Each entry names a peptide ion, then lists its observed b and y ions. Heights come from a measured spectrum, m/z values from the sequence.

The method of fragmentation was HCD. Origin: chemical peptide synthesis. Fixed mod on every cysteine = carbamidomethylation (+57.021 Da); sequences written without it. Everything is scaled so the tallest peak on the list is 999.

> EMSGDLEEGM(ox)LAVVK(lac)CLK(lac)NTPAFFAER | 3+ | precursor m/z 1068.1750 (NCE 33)
175.1190   248 "y1" / 261.0904   33 "b2" / 304.1616   103 "y2"
375.1987   215 "y3" / 419.2163   46 "y7(2+)" / 520.1708   38 "b5"
522.2671   232 "y4" / 633.2549   40 "b6" / 669.3355   148 "y5"
683.3617   27 "y11(2+)" / 740.3726   59 "y6" / 762.2974   56 "b7"
837.4254   999 "y7" / 938.4730   286 "y8" / 1052.5160   708 "y9"
1095.3969   70 "b10" / 1208.4810   41 "b11" / 1252.6321   372 "y10"
1279.5181   87 "b12" / 1365.7162   164 "y11" / 1378.5865   80 "b13"
1477.6549   44 "b14" / 1537.2375   84 "y26(2+)"

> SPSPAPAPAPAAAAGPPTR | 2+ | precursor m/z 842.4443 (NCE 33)
175.1190   119 "y1" / 185.0921   188 "b2" / 272.1241   101 "b3"
369.1768   59 "b4" / 440.2140   187 "b5" / 454.7511   253 "y10(2+)"
470.2722   54 "y4" / 527.2936   88 "y5" / 538.7960   181 "y12(2+)"
574.3146   35 "y13(2+)" / 598.3307   49 "y6" / 608.3038   75 "b7"
622.8409   245 "y14(2+)" / 658.3595   44 "y15(2+)" / 669.3679   53 "y7"
706.8859   93 "y16(2+)" / 740.4050   51 "y8" / 750.4019   22 "y17(2+)"
776.3937   30 "b9" / 798.9283   27 "y18(2+)" / 811.4421   27 "y9"
908.4948   455 "y10" / 979.5320   75 "y11" / 1076.5847   911 "y12"
1147.6218   137 "y13" / 1244.6746   999 "y14" / 1315.7117   131 "y15"
1412.7645   119 "y16" / 1499.7965   131 "y17"

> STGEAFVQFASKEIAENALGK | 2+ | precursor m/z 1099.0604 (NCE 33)
147.1128   479 "y1" / 189.0870   487 "b2" / 246.1084   136 "b3"
375.1510   660 "b4" / 446.1881   999 "b5" / 593.2566   962 "b6"
692.3250   542 "b7" / 820.3835   220 "b8" / 967.4520   208 "b9"
1038.4891   196 "b10" / 1072.5997   147 "y10" / 1159.6317   801 "y11"
1230.6688   928 "y12" / 1377.7373   763 "y13" / 1505.7958   558 "y14"
1604.8643   331 "y15" / 1751.9326   119 "y16"

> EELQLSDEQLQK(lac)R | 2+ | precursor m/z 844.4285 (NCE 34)
175.1190   999 "y1" / 259.0925   347 "b2" / 372.1765   220 "b3"
375.2350   99 "y2" / 503.2936   128 "y3" / 616.3777   54 "y4"
744.4363   67 "y5" / 873.4789   169 "y6" / 988.5058   111 "y7"
1075.5378   463 "y8" / 1188.6219   345 "y9" / 1316.6804   530 "y10"

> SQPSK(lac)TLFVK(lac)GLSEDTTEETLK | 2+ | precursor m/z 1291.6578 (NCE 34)
147.1128   49 "y1" / 216.0979   258 "b2" / 260.1969   50 "y2"
313.1506   40 "b3" / 361.2445   121 "y3" / 490.2871   147 "y4"
619.3297   115 "y5" / 720.3774   92 "y6" / 821.4251   205 "y7"
936.4520   189 "y8" / 961.4989   53 "b8" / 1065.4946   156 "y9"
1152.5266   456 "y10" / 1265.6107   166 "y11" / 1322.6322   999 "y12"
1522.7483   665 "y13" / 1621.8167   338 "y14" / 1768.8851   335 "y15"
1881.9691   98 "y16" / 1983.0168   101 "y17"

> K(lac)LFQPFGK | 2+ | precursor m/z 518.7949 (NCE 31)
147.1128   320 "y1" / 204.1343   327 "y2" / 295.1708   10 "b4(2+)"
314.2074   235 "b2" / 351.2027   77 "y3" / 362.1949   21 "y6(2+)"
448.2554   999 "y4" / 461.2758   193 "b3" / 576.3140   90 "y5"
723.3824   550 "y6" / 836.4665   123 "y7" / 890.4771   9 "b7"

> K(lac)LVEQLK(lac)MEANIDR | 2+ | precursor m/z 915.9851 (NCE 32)
175.1190   907 "y1" / 290.1459   171 "y2" / 314.2074   799 "b2"
403.2299   70 "y3" / 413.2758   368 "b3" / 517.2729   128 "y4"
542.3184   57 "b4" / 581.3002   10 "y9(2+)" / 588.3100   169 "y5"
645.3295   57 "y10(2+)" / 717.3526   290 "y6" / 783.4611   134 "b6"
848.3931   999 "y7" / 1048.5092   574 "y8" / 1114.6177   15 "b8"
1161.5933   290 "y9" / 1289.6519   317 "y10" / 1418.6945   260 "y11"
1517.7628   202 "y12" / 1541.8243   50 "b12" / 1630.8469   95 "y13"